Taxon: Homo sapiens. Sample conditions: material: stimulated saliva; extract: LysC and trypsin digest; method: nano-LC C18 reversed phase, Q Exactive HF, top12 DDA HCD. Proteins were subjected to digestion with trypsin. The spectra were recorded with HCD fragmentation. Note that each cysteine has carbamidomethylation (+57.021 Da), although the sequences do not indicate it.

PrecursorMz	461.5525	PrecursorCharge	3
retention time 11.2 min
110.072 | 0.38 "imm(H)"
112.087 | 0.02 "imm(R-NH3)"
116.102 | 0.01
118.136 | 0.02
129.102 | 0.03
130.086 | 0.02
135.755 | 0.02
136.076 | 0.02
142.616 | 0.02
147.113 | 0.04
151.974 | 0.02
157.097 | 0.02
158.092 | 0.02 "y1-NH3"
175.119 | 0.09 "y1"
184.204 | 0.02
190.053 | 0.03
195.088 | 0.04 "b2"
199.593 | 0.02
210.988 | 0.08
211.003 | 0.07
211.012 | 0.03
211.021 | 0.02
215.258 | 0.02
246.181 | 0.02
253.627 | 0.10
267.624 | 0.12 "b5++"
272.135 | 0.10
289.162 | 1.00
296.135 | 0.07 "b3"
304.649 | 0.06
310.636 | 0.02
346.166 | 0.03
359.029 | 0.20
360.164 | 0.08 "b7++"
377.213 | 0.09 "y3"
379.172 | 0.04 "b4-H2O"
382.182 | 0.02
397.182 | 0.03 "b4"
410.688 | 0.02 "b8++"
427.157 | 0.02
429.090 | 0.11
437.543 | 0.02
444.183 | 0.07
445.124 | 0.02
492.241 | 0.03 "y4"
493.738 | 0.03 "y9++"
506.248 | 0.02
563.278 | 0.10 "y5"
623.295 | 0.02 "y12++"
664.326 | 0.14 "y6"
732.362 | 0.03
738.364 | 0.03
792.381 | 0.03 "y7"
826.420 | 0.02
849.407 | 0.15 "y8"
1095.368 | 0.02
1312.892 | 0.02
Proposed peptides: {"HGTTHGQTADTTR": "99%"}
Elemental formula: C54H87N21O22
Precursor error: +1.6 ppm
From protein: Filaggrin-2 (FLG2, Q5D862)
Species: Homo sapiens
Neutral mass: 1381.636 Da
Order not fixed by the main ion series: none